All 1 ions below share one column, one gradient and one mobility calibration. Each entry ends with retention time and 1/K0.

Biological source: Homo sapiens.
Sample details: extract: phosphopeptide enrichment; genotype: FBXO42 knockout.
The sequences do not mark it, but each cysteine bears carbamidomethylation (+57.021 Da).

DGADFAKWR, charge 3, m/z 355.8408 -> 1/K0 0.722, RT 22.6 min